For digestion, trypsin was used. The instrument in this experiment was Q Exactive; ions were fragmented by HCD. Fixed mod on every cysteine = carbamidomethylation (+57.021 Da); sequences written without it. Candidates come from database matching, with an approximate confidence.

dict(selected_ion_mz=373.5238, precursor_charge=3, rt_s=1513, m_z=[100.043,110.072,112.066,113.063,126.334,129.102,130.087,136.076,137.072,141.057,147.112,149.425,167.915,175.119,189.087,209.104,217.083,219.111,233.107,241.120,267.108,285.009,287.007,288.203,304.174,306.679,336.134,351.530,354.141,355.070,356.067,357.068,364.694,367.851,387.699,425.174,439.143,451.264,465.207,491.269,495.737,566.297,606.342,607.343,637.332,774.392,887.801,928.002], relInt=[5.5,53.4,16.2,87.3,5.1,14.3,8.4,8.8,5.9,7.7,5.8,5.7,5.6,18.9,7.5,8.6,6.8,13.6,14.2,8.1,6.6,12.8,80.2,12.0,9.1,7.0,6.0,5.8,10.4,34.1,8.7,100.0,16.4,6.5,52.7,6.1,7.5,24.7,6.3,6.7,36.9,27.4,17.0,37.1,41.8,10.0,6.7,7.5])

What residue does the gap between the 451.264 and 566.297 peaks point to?
The spacing of 115.033 matches aspartate (D), whose residue mass is 115.027.

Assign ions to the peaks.
110.072 = H immonium | 136.076 = Y immonium | 175.119 = y1 | 233.107 = b4-NH3²⁺ | 288.203 = y2 | 336.134 = internal SEH-H2O | 354.141 = internal SEH | 367.851 = prec-NH3³⁺ | 387.699 = y6²⁺ | 451.264 = y3 | 465.207 = b4-NH3 | 495.737 = y8²⁺ | 566.297 = y4 | 637.332 = y5 | 774.392 = y6

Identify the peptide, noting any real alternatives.
1. KSEHADYLR, probability 0.99

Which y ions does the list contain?
y1, y2, y3, y4, y5, y6 and y8.

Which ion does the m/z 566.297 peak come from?
That's y4 at m/z 566.297, in other words the last 4 residues (DYLR), charge 1+.

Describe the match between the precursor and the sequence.
Referenced to the computed m/z of 373.5245, the error is -1.8 ppm.

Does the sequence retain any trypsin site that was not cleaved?
missed=1; after K1.